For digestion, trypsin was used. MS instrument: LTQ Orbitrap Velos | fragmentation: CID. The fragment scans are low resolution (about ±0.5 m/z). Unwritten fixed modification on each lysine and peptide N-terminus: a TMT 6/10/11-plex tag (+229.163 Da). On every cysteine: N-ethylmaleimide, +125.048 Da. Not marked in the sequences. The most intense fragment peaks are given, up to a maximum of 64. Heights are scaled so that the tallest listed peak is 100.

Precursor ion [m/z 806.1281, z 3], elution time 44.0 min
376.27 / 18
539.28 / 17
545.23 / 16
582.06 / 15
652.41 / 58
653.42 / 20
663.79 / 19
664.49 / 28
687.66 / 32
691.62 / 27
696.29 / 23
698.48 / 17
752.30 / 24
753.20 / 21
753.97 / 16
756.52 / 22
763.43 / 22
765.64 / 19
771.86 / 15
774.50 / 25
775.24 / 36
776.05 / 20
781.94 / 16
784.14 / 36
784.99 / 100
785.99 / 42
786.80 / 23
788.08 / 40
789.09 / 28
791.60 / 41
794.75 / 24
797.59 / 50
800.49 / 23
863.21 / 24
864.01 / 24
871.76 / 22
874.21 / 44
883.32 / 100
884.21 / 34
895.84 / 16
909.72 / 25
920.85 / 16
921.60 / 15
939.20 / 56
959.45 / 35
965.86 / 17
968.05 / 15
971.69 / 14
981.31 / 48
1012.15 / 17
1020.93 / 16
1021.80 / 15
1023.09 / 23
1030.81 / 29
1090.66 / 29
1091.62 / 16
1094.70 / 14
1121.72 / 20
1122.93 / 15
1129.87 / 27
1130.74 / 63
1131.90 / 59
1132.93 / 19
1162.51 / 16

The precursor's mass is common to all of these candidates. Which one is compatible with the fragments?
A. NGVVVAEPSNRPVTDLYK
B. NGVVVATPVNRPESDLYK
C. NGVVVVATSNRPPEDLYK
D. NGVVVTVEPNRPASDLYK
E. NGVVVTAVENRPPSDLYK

Choice C (NGVVVVATSNRPPEDLYK).

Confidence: 98%
Peak annotations: 376.27 -> y(1), 539.28 -> y(2), 652.41 -> y(3), 1090.66 -> y(7), 775.24 -> y(11)++, 909.72 -> y(14)++, 959.45 -> y(15)++, 698.48 -> b(5), 797.59 -> b(6), 663.79 -> b(11)++, 883.32 -> b(15)++, 874.21 -> b(15)-H2O++, 800.49 -> parent-H2O+++, 653.42 -> y(3) isotope, 1091.62 -> y(7) isotope